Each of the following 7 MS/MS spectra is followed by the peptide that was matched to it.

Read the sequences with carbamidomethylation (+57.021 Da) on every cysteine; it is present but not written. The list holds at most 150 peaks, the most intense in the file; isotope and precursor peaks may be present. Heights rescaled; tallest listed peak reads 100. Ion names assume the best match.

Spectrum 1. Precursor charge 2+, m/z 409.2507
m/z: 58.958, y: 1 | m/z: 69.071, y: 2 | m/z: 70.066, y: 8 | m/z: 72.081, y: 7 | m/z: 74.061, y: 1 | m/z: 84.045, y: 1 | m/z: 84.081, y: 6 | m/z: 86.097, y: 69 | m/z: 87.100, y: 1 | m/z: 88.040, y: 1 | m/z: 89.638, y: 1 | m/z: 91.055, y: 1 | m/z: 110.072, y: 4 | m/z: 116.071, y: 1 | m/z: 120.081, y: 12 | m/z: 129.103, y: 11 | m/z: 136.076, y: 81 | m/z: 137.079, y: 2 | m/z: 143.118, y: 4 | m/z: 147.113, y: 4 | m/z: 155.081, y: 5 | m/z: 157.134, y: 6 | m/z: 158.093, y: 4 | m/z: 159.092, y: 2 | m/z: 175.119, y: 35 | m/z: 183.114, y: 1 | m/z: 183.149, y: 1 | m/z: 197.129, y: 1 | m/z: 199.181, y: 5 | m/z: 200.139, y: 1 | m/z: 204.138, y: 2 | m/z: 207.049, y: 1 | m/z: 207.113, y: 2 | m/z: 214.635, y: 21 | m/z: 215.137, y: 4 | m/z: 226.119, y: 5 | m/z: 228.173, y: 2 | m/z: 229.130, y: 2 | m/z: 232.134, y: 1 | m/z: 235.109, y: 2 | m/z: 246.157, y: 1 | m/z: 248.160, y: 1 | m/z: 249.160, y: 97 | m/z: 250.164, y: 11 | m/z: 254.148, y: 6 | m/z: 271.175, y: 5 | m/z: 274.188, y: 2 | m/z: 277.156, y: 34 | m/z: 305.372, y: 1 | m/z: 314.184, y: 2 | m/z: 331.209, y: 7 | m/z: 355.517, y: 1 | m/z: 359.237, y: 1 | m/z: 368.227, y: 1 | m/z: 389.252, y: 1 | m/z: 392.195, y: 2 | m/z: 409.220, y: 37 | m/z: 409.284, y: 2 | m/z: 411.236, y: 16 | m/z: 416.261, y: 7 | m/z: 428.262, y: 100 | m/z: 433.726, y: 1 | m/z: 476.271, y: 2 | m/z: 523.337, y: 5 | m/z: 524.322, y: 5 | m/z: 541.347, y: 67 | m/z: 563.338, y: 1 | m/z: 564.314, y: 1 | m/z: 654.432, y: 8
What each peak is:
428.262	y4
249.160	a2
136.076	Imm-Y
86.097	Imm-L/I
541.347	y5
175.119	y1
277.156	b2
214.635	y4++
411.236	y4-NH3
250.164	a2 isotope
654.432	y6
70.066	Imm-P
72.081	Imm-V
331.209	y3
254.148	internal-PGV
155.081	internal-PG
524.322	y5-NH3
271.175	y5++
215.137	y4++ isotope
158.093	y1-NH3
137.079	Imm-Y isotope
274.188	y2
314.184	y3-NH3
87.100	Imm-L/I isotope
ID: YILPGVR (99%)
Calculated monoisotopic mass: 816.4858 Da

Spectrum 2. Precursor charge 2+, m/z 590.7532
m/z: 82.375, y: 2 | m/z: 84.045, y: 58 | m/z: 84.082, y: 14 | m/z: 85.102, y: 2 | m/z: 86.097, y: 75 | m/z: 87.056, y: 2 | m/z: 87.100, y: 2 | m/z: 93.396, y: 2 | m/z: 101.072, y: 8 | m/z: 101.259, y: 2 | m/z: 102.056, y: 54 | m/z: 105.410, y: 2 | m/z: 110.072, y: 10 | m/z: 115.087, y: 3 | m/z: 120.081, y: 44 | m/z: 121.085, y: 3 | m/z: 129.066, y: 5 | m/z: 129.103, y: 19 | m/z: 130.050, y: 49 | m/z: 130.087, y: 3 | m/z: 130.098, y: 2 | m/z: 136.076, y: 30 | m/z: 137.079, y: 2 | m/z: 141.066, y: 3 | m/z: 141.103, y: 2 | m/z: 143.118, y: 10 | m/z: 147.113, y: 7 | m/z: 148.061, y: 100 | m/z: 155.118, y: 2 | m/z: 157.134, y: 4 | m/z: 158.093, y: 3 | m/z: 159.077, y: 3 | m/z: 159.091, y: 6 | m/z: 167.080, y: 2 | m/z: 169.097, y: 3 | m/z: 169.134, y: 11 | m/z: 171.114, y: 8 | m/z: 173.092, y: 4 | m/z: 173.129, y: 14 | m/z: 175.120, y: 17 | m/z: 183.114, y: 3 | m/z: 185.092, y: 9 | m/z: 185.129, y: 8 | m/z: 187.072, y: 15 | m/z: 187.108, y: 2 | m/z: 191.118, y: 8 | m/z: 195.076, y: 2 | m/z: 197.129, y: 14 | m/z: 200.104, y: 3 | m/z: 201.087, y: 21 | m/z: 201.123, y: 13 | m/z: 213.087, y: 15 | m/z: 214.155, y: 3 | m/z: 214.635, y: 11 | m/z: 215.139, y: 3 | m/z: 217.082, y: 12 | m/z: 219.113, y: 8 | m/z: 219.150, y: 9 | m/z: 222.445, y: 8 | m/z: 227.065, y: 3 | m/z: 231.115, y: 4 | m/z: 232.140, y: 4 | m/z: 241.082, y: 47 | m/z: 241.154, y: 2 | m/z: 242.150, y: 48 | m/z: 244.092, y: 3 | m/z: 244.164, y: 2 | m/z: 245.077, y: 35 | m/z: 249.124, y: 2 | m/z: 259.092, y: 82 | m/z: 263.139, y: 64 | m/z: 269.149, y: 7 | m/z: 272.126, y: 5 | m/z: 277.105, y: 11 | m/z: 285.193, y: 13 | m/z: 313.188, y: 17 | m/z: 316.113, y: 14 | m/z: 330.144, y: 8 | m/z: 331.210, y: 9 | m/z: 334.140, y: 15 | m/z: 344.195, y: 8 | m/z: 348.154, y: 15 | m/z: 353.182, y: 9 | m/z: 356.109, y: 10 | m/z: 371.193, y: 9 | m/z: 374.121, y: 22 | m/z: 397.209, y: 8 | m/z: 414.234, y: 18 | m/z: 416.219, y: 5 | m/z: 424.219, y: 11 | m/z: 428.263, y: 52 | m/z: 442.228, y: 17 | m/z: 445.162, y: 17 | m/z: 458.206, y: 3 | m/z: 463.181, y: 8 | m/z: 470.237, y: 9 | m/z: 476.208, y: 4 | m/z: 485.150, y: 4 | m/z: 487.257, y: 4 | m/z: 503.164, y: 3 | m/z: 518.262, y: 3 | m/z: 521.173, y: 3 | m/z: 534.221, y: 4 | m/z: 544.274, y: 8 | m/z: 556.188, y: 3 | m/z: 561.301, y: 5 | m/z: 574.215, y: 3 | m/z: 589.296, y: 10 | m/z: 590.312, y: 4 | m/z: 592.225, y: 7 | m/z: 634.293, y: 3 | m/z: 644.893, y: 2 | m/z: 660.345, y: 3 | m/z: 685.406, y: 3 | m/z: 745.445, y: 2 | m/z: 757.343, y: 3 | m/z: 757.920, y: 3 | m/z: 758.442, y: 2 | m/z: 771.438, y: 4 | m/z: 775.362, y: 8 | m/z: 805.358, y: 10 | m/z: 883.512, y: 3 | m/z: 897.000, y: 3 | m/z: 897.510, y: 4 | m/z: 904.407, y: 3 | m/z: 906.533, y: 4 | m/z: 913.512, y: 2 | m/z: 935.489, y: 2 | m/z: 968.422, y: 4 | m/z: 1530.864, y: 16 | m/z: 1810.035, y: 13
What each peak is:
148.061	y1
259.092	y2-H2O
86.097	Imm-L/I
84.045	Imm-E-H2O
102.056	Imm-E
130.050	y1-H2O
242.150	b3
120.081	Imm-F
374.121	internal-DEE
414.234	a5
313.188	b4
442.228	b5
348.154	internal-AEF
334.140	internal-FAD
316.113	internal-ADE
285.193	a4
277.105	y2
424.219	b5-H2O
356.109	internal-DEE-H2O
371.193	internal-GLAE
463.181	internal-EFAD
101.072	a2
330.144	internal-AEF-H2O
775.362	b8
129.066	b2
503.164	y4-H2O
121.085	Imm-F isotope
904.407	b9
521.173	y4
214.155	a3
87.100	Imm-L/I isotope
ID: AGLAEFADEEE (99%)
Calculated monoisotopic mass: 1179.4932 Da

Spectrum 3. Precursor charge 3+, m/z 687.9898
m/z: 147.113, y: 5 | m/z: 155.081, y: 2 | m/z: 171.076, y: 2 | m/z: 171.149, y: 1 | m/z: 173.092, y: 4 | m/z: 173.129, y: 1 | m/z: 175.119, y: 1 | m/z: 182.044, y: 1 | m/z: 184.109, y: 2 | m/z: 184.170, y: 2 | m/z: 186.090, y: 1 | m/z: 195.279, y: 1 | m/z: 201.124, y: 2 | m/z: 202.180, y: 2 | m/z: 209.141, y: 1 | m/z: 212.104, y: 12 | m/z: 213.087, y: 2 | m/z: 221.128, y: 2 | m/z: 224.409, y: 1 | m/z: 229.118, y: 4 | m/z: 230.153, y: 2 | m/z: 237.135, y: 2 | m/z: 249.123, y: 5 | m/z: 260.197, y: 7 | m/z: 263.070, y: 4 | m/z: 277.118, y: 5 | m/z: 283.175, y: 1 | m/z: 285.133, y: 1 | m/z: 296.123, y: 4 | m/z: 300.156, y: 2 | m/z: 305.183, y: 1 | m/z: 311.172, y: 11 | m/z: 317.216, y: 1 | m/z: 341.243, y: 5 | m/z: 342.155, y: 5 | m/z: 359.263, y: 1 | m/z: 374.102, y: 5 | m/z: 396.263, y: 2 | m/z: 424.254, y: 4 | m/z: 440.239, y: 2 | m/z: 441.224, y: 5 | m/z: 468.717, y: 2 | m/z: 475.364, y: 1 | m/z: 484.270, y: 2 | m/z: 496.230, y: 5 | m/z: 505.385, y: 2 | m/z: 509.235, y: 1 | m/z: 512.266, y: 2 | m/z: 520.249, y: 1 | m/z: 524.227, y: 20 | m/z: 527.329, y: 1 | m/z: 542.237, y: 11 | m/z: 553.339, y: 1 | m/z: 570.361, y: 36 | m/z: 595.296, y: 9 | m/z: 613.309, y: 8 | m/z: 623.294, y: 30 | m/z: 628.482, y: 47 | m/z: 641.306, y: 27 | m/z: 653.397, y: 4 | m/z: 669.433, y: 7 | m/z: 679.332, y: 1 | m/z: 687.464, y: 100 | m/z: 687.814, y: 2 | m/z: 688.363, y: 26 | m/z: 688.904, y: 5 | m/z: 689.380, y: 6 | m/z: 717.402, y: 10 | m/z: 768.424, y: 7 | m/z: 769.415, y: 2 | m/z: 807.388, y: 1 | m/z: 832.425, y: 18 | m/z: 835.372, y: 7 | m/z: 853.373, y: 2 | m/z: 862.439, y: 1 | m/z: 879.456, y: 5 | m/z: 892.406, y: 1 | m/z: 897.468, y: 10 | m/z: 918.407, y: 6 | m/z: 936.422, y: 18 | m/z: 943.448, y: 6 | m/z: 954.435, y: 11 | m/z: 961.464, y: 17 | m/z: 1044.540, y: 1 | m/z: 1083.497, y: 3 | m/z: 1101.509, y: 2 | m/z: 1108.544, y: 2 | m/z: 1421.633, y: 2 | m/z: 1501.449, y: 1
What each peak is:
570.361	y5
623.294	b6-H2O
641.306	b6
524.227	b5-H2O
832.425	y7
936.422	b9-H2O
961.464	y8
212.104	internal-PN
311.172	internal-PNV
954.435	b9
542.237	b5
717.402	y6
897.468	y8-CH4SO
613.309	a6
835.372	b8-H2O
260.197	y2
768.424	y7-CH4SO
943.448	y8-H2O
147.113	y1
342.155	internal-GFH
249.123	internal-TF
441.224	internal-GFHV
277.118	internal-FE
424.254	internal-PNVL
653.397	y6-CH4SO
263.070	internal-DM[+15.9949]
173.092	a2
1083.497	b10-H2O
1101.509	b10
213.087	internal-PD
468.717	b9-H2O++
1108.544	y9
184.109	internal-PN-CO
853.373	b8
221.128	internal-TF-CO
237.135	internal-HV
1044.540	y9-CH4SO
209.141	internal-HV-CO
553.339	y5-NH3
285.133	internal-FH
359.263	y3
ID: EAGFHVPDTFEDM[+15.9949]PNVLK (99%)
Calculated monoisotopic mass: 2060.9513 Da

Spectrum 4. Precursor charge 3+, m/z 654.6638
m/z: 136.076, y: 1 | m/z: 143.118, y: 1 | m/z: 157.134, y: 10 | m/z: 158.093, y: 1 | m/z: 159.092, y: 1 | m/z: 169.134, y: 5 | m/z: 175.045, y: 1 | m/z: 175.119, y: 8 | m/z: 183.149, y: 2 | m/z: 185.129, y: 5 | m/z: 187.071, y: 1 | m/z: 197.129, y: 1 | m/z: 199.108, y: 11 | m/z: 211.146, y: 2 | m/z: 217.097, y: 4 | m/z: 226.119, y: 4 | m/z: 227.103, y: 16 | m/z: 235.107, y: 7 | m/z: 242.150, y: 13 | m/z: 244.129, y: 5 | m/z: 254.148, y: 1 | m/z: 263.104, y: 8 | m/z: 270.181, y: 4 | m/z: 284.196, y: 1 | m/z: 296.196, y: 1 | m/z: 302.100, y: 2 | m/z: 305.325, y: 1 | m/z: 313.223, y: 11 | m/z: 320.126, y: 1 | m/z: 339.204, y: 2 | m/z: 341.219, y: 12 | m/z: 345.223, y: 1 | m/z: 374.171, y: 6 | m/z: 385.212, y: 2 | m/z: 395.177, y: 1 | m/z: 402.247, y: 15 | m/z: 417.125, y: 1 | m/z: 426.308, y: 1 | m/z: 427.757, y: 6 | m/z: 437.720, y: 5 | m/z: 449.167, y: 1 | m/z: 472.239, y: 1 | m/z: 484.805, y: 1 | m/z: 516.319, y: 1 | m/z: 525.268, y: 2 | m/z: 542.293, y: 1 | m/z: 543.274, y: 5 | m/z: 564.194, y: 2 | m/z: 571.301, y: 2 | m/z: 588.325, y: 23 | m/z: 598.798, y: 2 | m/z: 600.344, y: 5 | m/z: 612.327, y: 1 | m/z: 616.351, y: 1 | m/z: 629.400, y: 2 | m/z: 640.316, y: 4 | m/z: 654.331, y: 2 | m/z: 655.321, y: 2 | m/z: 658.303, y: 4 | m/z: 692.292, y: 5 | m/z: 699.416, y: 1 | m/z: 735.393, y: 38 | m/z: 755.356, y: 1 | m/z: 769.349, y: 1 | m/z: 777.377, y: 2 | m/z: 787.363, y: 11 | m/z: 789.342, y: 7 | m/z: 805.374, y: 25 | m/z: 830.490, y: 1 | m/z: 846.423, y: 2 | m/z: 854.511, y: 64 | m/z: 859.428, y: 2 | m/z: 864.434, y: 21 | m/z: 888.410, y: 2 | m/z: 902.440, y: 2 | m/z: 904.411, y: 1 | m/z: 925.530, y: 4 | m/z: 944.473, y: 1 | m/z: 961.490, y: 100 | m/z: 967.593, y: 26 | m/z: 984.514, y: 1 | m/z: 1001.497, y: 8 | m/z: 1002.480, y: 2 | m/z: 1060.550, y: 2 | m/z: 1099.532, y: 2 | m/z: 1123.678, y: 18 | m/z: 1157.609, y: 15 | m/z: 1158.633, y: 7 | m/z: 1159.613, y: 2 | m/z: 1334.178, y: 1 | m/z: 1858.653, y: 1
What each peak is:
961.490	y8
735.393	y6
805.374	b7
588.325	y5
864.434	y7
227.103	internal-PE
1157.609	y10
402.247	y4
787.363	b7-H2O
199.108	internal-PE-CO
263.104	b2
175.119	y1
1001.497	b9
235.107	a2
374.171	internal-PEF
692.292	b6
244.129	internal-DK
169.134	internal-PV-CO
564.194	b5
846.423	y7-H2O
571.301	y5-NH3
302.100	internal-DGE
183.149	internal-IP-CO
1060.550	y9
777.377	a7
211.146	internal-IP
345.223	y3
320.126	b3
159.092	Imm-W
944.473	y8-NH3
158.093	y1-NH3
417.125	internal-DGED
197.129	internal-PV
187.071	internal-GE
472.239	y8-H2O++
449.167	b4
ID: FDGEDKIPVPEFWGGLR (99%)
Calculated monoisotopic mass: 1960.9683 Da

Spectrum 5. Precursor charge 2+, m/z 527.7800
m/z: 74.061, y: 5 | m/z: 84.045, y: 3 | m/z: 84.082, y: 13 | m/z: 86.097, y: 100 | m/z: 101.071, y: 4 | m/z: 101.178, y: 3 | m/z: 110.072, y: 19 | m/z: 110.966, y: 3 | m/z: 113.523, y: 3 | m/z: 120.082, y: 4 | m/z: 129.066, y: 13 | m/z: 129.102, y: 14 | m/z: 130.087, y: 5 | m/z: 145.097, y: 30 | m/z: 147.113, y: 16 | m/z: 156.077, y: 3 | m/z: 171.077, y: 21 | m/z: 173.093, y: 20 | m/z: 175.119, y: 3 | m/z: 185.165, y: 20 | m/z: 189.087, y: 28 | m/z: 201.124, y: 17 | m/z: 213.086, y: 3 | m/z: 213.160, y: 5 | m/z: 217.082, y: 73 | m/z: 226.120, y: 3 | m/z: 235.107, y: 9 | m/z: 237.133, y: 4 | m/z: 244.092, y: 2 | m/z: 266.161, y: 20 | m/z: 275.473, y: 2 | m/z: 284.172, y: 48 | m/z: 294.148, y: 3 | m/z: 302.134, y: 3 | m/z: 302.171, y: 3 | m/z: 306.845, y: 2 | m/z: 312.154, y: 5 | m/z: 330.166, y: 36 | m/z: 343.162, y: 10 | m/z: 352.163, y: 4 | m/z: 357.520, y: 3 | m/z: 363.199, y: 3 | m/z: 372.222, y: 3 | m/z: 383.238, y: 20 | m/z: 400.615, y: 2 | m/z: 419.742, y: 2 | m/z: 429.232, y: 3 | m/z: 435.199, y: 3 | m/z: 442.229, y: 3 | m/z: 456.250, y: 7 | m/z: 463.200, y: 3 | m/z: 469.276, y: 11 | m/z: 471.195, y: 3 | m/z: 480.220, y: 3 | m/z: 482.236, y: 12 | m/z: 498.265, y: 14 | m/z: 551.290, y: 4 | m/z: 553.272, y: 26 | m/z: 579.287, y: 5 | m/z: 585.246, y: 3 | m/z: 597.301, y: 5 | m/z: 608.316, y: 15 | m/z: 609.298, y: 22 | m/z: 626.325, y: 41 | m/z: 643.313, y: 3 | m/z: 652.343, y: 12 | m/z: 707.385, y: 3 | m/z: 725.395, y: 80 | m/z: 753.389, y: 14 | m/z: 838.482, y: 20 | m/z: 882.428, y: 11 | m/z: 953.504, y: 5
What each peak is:
86.097	Imm-L/I
725.395	y6
217.082	b2
284.172	y2
626.325	y5
330.166	b3
189.087	a2
609.298	y5-NH3
185.165	internal-IV-CO
383.238	y3
838.482	y7
266.161	y2-H2O
110.072	Imm-H
147.113	y1
608.316	y5-H2O
498.265	y4
129.102	y1-H2O
84.082	Imm-K-NH3
343.162	internal-VQD
130.087	y1-NH3
213.160	internal-IV
74.061	a1
312.154	b3-H2O
953.504	y8
352.163	internal-DVH
237.133	internal-VH
101.071	Imm-Q
84.045	Imm-Q-NH3
363.199	y6++
707.385	y6-H2O
480.220	internal-QDVH
302.171	a3
442.229	internal-VQDV
429.232	b4
244.092	internal-QD
419.742	y7++
ID: TDIVQDVHK (99%)
Calculated monoisotopic mass: 1053.5455 Da

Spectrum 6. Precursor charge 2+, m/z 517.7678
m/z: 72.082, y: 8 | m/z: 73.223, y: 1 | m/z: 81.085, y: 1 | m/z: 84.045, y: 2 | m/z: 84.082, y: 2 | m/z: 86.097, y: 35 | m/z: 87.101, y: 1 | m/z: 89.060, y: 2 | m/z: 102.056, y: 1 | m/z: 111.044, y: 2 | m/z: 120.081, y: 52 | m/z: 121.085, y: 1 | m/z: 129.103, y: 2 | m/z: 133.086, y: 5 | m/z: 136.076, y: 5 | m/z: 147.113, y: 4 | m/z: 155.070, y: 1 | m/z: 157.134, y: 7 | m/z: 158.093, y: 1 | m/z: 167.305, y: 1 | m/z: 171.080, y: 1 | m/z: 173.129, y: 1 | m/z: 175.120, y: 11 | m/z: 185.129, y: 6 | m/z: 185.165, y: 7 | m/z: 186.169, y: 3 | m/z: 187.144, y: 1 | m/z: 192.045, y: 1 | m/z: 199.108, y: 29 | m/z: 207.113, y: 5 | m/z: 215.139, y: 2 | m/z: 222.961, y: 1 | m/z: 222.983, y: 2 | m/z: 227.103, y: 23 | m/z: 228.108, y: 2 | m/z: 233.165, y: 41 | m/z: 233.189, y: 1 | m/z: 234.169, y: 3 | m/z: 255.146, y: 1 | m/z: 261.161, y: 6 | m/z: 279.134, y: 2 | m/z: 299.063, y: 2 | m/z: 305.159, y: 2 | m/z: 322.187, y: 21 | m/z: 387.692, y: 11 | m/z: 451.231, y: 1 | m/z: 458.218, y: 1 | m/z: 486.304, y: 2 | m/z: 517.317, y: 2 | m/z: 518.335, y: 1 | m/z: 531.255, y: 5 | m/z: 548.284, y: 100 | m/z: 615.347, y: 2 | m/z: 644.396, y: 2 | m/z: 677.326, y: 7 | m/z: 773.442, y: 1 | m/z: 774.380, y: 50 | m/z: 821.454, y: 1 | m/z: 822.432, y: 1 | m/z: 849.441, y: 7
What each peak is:
548.284	y4
120.081	Imm-F
774.380	y6
233.165	a2
86.097	Imm-L/I
199.108	internal-PE-CO
227.103	internal-PE
322.187	y2
387.692	y6++
175.120	y1
677.326	y5
261.161	b2
531.255	y4-NH3
234.169	a2 isotope
305.159	y2-NH3
84.045	Imm-E-H2O
228.108	internal-PE isotope
121.085	Imm-F isotope
87.101	Imm-L/I isotope
158.093	y1-NH3
451.231	y3
102.056	Imm-E
ID: FLPEPEFR (99%)
Calculated monoisotopic mass: 1033.5233 Da

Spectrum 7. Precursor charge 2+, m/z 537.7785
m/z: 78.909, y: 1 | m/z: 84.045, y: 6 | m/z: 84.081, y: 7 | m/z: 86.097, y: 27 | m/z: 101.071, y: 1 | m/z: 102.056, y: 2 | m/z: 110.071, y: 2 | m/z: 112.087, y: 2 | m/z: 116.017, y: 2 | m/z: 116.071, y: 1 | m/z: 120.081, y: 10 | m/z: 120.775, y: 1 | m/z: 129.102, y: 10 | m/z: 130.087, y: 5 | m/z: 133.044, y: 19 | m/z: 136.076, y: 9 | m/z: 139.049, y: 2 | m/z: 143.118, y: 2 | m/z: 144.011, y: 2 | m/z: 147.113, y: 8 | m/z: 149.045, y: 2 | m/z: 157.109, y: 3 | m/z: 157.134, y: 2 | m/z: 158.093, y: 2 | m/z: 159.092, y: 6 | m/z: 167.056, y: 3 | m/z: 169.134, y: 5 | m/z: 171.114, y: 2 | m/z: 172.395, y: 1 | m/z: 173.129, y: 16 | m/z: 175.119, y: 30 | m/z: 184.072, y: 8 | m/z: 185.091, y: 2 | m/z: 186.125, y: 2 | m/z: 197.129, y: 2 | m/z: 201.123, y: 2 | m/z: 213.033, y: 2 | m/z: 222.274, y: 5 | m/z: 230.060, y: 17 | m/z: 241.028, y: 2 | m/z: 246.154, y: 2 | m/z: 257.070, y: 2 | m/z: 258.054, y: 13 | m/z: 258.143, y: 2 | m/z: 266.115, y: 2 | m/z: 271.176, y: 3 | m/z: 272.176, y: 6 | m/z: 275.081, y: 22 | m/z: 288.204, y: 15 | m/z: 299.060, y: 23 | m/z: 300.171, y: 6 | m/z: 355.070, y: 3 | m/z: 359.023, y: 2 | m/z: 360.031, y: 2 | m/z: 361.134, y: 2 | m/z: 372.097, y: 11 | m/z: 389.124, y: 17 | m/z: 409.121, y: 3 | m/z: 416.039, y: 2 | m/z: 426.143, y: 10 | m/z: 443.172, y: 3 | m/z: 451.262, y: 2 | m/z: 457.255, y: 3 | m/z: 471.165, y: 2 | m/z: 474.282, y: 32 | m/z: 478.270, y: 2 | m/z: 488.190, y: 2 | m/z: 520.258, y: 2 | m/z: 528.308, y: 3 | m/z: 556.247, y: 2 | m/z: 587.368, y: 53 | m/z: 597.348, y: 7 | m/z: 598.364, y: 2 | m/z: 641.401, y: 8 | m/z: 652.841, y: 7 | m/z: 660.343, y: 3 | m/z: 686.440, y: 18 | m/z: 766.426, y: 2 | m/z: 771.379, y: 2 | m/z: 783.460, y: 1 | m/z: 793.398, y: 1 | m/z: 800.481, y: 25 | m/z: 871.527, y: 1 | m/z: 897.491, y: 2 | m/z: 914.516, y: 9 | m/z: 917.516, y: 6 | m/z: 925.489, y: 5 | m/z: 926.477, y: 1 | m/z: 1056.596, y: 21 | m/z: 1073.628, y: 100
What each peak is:
587.368	y4
474.282	y3
175.119	y1
86.097	Imm-L/I
800.481	y6
275.081	b2
133.044	a1
686.440	y5
389.124	b3
288.204	y2
258.054	b2-NH3
372.097	b3-NH3
914.516	y7
159.092	Imm-W
300.171	internal-LW
272.176	internal-LW-CO
457.255	y3-NH3
271.176	y2-NH3
157.109	y1-H2O
257.070	b2-H2O
112.087	Imm-R-NH3
488.190	b4
158.093	y1-NH3
897.491	y7-NH3
471.165	b4-NH3
361.134	a3
783.460	y6-NH3
ID: CNNVLWIR (99%)
Calculated monoisotopic mass: 1073.5440 Da

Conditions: Sample: Verticillium dahliae JR2. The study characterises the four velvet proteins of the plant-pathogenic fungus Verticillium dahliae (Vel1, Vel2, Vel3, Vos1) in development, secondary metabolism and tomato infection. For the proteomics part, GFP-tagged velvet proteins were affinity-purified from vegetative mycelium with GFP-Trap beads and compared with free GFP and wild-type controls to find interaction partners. Enzymatic digestion was performed using trypsin. What were the spectra measured on? Q Exactive HF. Fragment m/z values are singly charged equivalents where a charge could be assigned, and as recorded otherwise.